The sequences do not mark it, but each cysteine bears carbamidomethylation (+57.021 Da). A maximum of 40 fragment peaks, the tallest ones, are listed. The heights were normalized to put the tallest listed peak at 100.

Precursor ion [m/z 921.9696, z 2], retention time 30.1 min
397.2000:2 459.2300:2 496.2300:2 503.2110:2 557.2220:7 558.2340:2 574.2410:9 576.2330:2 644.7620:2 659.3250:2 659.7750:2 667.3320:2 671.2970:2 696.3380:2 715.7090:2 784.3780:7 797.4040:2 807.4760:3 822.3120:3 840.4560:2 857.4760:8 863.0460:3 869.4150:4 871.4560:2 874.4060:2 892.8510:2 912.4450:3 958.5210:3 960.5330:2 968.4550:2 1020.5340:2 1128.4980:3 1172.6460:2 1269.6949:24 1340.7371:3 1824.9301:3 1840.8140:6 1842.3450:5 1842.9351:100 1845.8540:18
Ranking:
1. TESANAPLTTPELTEIR: high, 90%
Modifications: none
Theoretical neutral mass: 1841.9371 Da
Share of listed intensity explained: 67%
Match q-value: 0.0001
Protein match: RNA binding protein Jsn1 (PDIGIT_LOCUS7553, A0A9W4XVG3)
Residues: 573-589
Organism: Periconia digitata
Measured neutral mass: 1841.925 Da
What each peak is: 857.4760: y7 | 958.5210: y8 | 1172.6460: y10 | 1269.6949: y11 | 1340.7371: y12 | 871.4560: y16 2+ | 503.2110: b5 | 574.2410: b6 | 671.2970: b7 | 784.3780: b8 | 840.4560: y7-NH3 | 557.2220: b6-NH3 | 968.4550: b10-H2O | 1842.9351: p

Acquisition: The sample under study is from Periconia digitata. Sample conditions: strain: Y3 (CNCM I-4278); material: mycelium. Proteolysis was carried out with trypsin. The mass spectrometer was timsTOF Pro.